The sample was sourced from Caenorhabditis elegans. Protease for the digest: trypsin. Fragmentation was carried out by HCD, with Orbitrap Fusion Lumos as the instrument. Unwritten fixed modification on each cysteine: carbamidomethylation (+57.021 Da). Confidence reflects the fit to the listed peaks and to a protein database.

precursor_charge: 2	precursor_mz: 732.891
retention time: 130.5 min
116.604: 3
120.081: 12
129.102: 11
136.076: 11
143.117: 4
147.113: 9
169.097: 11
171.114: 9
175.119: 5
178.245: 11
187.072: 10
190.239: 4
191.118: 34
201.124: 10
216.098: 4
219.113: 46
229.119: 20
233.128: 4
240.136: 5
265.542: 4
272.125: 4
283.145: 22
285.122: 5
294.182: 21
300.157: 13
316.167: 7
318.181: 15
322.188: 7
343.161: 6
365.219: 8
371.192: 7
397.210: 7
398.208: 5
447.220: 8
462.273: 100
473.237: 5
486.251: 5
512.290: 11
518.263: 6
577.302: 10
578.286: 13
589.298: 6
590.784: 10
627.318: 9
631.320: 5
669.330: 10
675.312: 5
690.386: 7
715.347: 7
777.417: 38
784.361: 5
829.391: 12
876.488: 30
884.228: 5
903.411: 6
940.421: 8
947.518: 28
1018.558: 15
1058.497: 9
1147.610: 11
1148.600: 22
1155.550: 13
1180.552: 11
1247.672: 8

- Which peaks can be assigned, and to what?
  {"147.113": "y1+", "294.182": "y2+", "365.219": "y3+", "462.273": "y4+", "577.302": "y5+", "690.386": "y6+", "777.417": "y7+", "876.488": "y8+", "947.518": "y9+", "1018.558": "y10+", "1147.610": "y11+", "219.113": "b2+", "318.181": "b3+", "447.220": "b4+", "518.263": "b5+", "589.298": "b6+", "129.102": "y1-H2O+", "191.118": "a2+", "143.117": "int. AV-CO", "169.097": "int. PA", "171.114": "int. AV", "201.124": "int. SL", "229.119": "int. VE", "272.125": "int. EAA", "300.157": "int. VEA", "316.167": "int. PAF", "371.192": "int. VEAA", "397.210": "int. LDPA", "120.081": "imm. F"}

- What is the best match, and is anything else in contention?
  * AFVEAAVSLDPAFK: very strong, 99%

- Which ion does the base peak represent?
  You are looking at y4+ at m/z 462.273, which corresponds to the last 4 residues (PAFK), charge 1+.

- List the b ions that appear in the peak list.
  b2, b3, b4, b5 and b6.